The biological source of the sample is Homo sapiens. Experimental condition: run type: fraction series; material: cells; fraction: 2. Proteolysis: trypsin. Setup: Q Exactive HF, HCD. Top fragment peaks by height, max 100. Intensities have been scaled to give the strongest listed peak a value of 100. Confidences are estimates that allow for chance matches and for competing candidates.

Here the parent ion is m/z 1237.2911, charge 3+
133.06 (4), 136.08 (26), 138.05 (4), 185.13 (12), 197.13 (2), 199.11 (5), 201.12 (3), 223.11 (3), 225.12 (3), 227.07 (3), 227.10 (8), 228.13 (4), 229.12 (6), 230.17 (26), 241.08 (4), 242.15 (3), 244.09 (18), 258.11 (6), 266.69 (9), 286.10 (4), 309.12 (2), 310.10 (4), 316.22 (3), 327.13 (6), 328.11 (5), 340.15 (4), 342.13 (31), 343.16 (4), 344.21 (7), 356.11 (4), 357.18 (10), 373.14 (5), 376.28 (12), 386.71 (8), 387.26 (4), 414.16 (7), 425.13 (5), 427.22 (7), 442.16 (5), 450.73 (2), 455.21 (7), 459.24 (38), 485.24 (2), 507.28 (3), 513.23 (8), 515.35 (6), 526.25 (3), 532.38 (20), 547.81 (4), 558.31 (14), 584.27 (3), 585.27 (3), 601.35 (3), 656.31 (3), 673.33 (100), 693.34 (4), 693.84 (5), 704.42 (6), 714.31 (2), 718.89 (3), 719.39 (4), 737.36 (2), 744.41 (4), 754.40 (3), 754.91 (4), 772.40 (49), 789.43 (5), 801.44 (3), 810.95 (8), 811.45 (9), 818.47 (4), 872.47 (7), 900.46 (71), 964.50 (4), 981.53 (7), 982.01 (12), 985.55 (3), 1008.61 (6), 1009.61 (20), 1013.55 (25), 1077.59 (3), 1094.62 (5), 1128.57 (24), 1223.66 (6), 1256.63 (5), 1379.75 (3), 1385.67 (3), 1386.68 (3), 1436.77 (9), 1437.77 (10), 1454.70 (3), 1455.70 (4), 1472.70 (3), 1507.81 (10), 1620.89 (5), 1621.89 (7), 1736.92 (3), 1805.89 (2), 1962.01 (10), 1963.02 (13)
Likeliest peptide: (+229.16)-NDVDVQIDQESYLPEDIAGGVEIYNGDRK(+229.16) [99%]
PTMs: a TMT 6/10/11-plex tag on the N-terminus and a TMT 6/10/11-plex tag on K29 | Elemental formula: C155[13C]8H255N39[15N]2O57 | Theoretical neutral mass: 3708.8525 Da | Precursor mass error: -0.3 ppm | Bonds covered: 23 of 28 | From protein: V-type proton ATPase subunit E 1 (ATP6V1E1, P36543) | Neutral mass: 3708.851 Da | Order not shown by the fragments: Y12-L13, P14-D16, G20-V21, G26-D27
Identified fragments:
136.08,imm. Y
185.13,IA internal
199.11,PE-CO internal
201.12,ID-CO internal
227.10,PE internal
228.13,VQ internal
229.12,ID internal
230.17,cleaved tag
242.15,QI internal
244.09,DQ internal
258.11,QE internal
266.69,y2++
316.22,a1+
342.13,PED internal
343.16,DVQ internal
344.21,b1+
357.18,QID internal
373.14,DQE internal
376.28,y1+
455.21,LPED internal
459.24,b2+
485.24,QIDQ internal
515.35,y2-NH3+
526.25,PEDIA internal
532.38,y2+
547.81,y7++
558.31,b3+
656.31,b4-NH3+
673.33,b4+
704.42,y4+
718.89,y11++
719.39,y11++ iso1
744.41,a5+
754.40,y12++
754.91,y12++ iso1
772.40,b5+
801.44,y5-NH3+
810.95,y13++
811.45,y13++ iso1
818.47,y5+
872.47,a6+
900.46,b6+
964.50,y6-NH3+
981.53,y6+
985.55,a7+
1013.55,b7+
1077.59,y7-NH3+
1094.62,y7+
1128.57,b8+
1223.66,y8+
1256.63,b9+
1379.75,y10+
1385.67,b10+
1386.68,b10+ iso1
1436.77,y11+
1437.77,y11+ iso1
1454.70,b11-H2O+
1455.70,b11-H2O+ iso1
1472.70,b11+
1507.81,y12+
1620.89,y13+
1621.89,y13+ iso1
1962.01,y16+
1963.02,y16+ iso1